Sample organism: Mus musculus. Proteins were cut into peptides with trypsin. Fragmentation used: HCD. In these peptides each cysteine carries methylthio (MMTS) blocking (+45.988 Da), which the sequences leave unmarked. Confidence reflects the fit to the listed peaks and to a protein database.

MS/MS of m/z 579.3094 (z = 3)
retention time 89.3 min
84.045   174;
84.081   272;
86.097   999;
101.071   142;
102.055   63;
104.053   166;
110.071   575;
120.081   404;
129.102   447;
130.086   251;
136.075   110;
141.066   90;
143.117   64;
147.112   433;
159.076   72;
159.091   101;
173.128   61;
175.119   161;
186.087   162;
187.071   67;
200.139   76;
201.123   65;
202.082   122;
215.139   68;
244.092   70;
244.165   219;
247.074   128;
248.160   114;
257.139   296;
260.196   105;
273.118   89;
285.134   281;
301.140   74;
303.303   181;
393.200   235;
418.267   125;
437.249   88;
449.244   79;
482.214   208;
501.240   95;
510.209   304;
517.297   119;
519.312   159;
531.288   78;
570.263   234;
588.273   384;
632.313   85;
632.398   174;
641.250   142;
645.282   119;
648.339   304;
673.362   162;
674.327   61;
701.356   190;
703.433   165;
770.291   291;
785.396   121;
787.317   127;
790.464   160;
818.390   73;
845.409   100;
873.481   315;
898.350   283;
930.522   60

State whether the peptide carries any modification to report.
No, none to report.

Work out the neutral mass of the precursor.
1734.906 Da, the result of (m/z minus 1.00728) times 3.

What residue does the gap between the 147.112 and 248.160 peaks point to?
A residue mass of 101.048, that of threonine (T), matches the observed gap of 101.048.

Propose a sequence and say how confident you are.
RDASASLSGTSALTGLTK (almost certain)

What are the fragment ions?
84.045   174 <unknown>;
84.081   272 <Imm-K-17>;
86.097   999 <Imm-L/I>;
101.071   142 <unknown>;
102.055   63 <unknown>;
104.053   166 <unknown>;
110.071   575 <unknown>;
120.081   404 <unknown>;
129.102   447 <y1-18>;
130.086   251 <y1-17>;
136.075   110 <unknown>;
141.066   90 <unknown>;
143.117   64 <unknown>;
147.112   433 <y1>;
159.076   72 <unknown>;
159.091   101 <unknown>;
173.128   61 <unknown>;
175.119   161 <unknown>;
186.087   162 <unknown>;
187.071   67 <unknown>;
200.139   76 <unknown>;
201.123   65 <y4-17(2+)>;
202.082   122 <unknown>;
215.139   68 <unknown>;
244.092   70 <unknown>;
244.165   219 <unknown>;
247.074   128 <unknown>;
248.160   114 <y2>;
257.139   296 <unknown>;
260.196   105 <unknown>;
273.118   89 <unknown>;
285.134   281 <unknown>;
301.140   74 <unknown>;
303.303   181 <unknown>;
393.200   235 <unknown>;
418.267   125 <y4>;
437.249   88 <unknown>;
449.244   79 <unknown>;
482.214   208 <unknown>;
501.240   95 <b5>;
510.209   304 <unknown>;
517.297   119 <unknown>;
519.312   159 <y5>;
531.288   78 <unknown>;
570.263   234 <b6-18>;
588.273   384 <b6>;
632.313   85 <unknown>;
632.398   174 <y6>;
641.250   142 <unknown>;
645.282   119 <unknown>;
648.339   304 <unknown>;
673.362   162 <a7>;
674.327   61 <unknown>;
701.356   190 <b7>;
703.433   165 <y7>;
770.291   291 <unknown>;
785.396   121 <unknown>;
787.317   127 <unknown>;
790.464   160 <y8>;
818.390   73 <unknown>;
845.409   100 <b9>;
873.481   315 <unknown>;
898.350   283 <unknown>;
930.522   60 <y10-18>

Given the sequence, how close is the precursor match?
Against the calculated m/z of 579.3110, the error is -2.8 ppm.